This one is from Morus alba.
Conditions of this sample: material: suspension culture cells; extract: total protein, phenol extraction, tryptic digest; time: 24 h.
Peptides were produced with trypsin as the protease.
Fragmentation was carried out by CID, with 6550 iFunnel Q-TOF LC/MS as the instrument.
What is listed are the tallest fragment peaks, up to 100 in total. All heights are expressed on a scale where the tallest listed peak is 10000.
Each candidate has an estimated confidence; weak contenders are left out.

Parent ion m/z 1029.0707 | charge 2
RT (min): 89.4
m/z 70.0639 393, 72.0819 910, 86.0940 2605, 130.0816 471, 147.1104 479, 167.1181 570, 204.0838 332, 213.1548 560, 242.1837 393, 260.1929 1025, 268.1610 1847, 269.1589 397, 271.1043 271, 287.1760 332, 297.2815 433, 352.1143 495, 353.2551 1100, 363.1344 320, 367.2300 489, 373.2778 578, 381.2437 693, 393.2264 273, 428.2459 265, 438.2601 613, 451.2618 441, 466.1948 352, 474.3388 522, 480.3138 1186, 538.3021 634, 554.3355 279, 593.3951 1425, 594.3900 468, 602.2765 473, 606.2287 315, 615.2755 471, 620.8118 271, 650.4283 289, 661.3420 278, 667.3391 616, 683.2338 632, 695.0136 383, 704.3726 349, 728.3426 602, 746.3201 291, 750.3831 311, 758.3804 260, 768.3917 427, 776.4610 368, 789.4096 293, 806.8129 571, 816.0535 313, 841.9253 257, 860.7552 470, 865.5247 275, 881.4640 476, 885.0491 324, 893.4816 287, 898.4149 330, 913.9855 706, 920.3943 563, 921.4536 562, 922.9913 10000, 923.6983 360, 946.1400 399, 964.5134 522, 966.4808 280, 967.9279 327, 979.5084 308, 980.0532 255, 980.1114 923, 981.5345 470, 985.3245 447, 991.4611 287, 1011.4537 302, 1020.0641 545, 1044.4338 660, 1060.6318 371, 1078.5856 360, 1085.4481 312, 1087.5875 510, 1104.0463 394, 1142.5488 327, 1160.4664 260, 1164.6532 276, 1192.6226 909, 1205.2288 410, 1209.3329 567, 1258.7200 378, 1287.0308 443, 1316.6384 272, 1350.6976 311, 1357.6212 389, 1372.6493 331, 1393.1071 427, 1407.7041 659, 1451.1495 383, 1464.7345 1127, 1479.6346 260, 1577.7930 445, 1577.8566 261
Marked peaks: 147.1104 y1, 260.1929 y2, 373.2778 y3, 893.4816 y8, 964.5134 y9, 1192.6226 y11, 1350.6976 y13, 1407.7041 y14, 704.3726 y14²⁺, 1464.7345 y15, 1577.7930 y16, 789.4096 y16²⁺, 922.9913 y19²⁺, 213.1548 b2, 367.2300 b4, 480.3138 b5, 593.3951 b6, 650.4283 b7, 865.5247 b10, 1164.6532 b13, 242.1837 y2-H2O, 667.3391 y13-NH3²⁺, 913.9855 y19-H2O²⁺, 776.4610 b9-H2O, 1020.0641 precursor-H2O²⁺, 70.0639 Imm-P, 72.0819 Imm-V, 86.0940 Imm-L/I
Sequences that fit: {"VLPGLLGGSADLASSNMTLLK": "99%"}
PTMs: none
Chemical formula: C90H157N23O29S
Calculated monoisotopic mass: 2056.1238 Da
Backbone bonds with an ion: 12 of 20
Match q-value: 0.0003
Protein: transketolase (L484_025582, W9RGS5)
Protein positions: 452-472
Residues the ladder does not order: V1-L2, P3-G4, S9-A10, D11-L12, S14-T18